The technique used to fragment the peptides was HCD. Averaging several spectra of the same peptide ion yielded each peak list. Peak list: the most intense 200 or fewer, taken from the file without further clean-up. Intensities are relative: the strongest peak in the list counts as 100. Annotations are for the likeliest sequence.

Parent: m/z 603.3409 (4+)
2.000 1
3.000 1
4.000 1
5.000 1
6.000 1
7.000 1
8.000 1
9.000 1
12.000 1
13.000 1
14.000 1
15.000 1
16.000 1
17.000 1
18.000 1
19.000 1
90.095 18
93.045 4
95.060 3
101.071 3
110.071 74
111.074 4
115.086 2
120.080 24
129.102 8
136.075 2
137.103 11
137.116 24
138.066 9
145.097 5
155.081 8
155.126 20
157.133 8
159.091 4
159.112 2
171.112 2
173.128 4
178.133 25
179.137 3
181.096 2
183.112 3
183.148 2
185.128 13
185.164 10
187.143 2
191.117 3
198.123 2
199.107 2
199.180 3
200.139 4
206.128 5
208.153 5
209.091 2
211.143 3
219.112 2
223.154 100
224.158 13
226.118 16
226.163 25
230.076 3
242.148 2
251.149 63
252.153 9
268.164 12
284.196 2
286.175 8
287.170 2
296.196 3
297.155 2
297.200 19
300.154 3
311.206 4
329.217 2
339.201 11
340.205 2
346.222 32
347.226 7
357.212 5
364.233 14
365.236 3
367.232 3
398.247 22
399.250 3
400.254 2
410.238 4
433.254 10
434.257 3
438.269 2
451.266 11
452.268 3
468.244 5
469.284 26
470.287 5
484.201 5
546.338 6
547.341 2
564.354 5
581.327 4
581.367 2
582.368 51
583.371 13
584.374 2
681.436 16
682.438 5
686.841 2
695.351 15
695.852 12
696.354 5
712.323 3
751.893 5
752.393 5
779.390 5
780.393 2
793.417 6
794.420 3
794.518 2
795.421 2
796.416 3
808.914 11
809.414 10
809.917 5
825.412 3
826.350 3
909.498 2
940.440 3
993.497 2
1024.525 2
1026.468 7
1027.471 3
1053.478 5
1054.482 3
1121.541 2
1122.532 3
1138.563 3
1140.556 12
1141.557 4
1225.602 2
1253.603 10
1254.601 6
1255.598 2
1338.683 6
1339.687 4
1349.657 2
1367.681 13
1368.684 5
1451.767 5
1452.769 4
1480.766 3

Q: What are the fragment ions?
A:
155.126: y1+
226.163: y2+
297.200: y3+
398.247: y4+
469.284: y5+
582.368: y6+
681.436: y7+
794.518: y8+
251.149: b2+
364.233: b3+
451.266: b4+
564.354: b5+
793.417: b7+
695.351: b12++
751.893: b13++
808.914: b14++
137.116: y1-H2O+
208.153: y2-H2O+
346.222: b3-H2O+
433.254: b4-H2O+
546.338: b5-H2O+
686.841: b12-NH3++
223.154: a2+
157.133: internal LA-CO
185.128: internal LA
230.076: internal ND
268.164: internal LAT-H2O
284.196: internal VLA
286.175: internal LAT
357.212: internal LATA
367.232: internal LSR(+10.01)
484.201: internal SR(+10.01)DD
110.071: Imm-H
111.074: Imm-H M+1
224.158: a2+ M+1
252.153: b2+ M+1
347.226: b3-H2O+ M+1
365.236: b3+ M+1
399.250: y4+ M+1
434.257: b4-H2O+ M+1
452.268: b4+ M+1
470.287: y5+ M+1
547.341: b5-H2O+ M+1
583.371: y6+ M+1
584.374: y6+ M+2
682.438: y7+ M+1
695.852: b12++ M+1
696.354: b12++ M+2
752.393: b13++ M+1
794.420: b7+ M+1
795.421: b7+ M+2
809.414: b14++ M+1
809.917: b14++ M+2

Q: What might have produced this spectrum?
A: HIISINDLSR(+10.01)DDLNLVLATAAK(+8.01) (0.99)

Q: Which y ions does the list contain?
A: y1, y2, y3, y4, y5, y6, y7 and y8.

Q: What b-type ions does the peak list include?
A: b2, b3, b4, b5, b7, b12, b13 and b14.

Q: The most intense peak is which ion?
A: For m/z 223.154, the assignment is a2+: the first 2 residues (HI), charge 1+, minus CO.

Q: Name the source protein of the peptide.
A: Aspartate carbamoyltransferase catalytic subunit (pyrB, P0A786), residues 9 to 30.